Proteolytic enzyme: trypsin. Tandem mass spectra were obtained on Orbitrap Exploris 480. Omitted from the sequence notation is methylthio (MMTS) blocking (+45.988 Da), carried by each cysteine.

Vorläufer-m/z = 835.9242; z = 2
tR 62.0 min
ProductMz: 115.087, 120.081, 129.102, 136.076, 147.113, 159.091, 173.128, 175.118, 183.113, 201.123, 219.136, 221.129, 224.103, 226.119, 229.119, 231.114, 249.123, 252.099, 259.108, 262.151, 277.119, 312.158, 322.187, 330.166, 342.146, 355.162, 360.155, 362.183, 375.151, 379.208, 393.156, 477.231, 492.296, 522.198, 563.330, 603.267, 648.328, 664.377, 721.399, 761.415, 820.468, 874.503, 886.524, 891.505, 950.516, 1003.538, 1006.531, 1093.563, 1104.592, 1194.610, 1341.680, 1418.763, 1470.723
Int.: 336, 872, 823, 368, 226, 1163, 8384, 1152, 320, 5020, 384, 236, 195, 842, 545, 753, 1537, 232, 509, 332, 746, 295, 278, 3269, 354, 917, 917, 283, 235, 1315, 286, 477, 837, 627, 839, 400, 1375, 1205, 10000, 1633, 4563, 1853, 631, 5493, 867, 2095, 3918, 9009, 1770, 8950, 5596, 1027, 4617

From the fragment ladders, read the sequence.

The precursor has m/z 835.9242 and charge 2+, which gives a neutral mass of 1669.834 Da.

y series, C-terminal end first, starting from the mass of water plus a proton (19.018):
y1 175.118: +156.100 = R
y2 322.187: +147.069 = F
y3 379.208: +57.021 = G
y4 492.296: +113.088 = L/I
y5 563.330: +71.034 = A
y6 664.377: +101.047 = T
y7 721.399: +57.022 = G
y8 820.468: +99.069 = V
y9 891.505: +71.037 = A
y10 1006.531: +115.026 = D
y11 1093.563: +87.032 = S
y12 1194.610: +101.047 = T
y13 1341.680: +147.070 = F
y14 1470.723: +129.043 = E
Delta mass, final y ion to intact peptide (MH+): 200.12 = a gap (could be L/I + S, or T + V, in either order)

b series (read from the N-terminus; start 1.007, a proton):
b2 201.123: +200.116 = a gap (could be L/I + S, or T + V, in either order)
b3 330.166: +129.043 = E
b4 477.231: +147.065 = F

Partial sequence: [200.116 Da]EFTSDAVGTALGFR. I and L are not distinguished.

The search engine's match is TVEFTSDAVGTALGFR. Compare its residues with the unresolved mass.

200.116 Da is TV, whose residues add up to 200.116.
The peptide's calculated mass is 1669.831 Da.

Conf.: almost certain, 99%
Matched peaks: 175.12 y1 +R, 322.19 y2 +F, 379.21 y3 +G, 492.30 y4 +L, 563.33 y5 +A, 664.38 y6 +T, 721.40 y7 +G, 820.47 y8 +V, 891.51 y9 +A, 1006.53 y10 +D, 1093.56 y11 +S, 1194.61 y12 +T, 1341.68 y13 +F, 1470.72 y14 +E, 201.12 b2 +TV, 330.17 b3 +E, 477.23 b4 +F, 362.18 y3-NH3, 183.11 b2-H2O, 312.16 b3-H2O, 173.13 a2, 221.13 int FT-CO, 229.12 int VE, 231.11 int FT-H2O, 249.12 int FT, 259.11 int EF-H2O, 277.12 int EF, 375.15 int TSDA, 120.08 imm(F)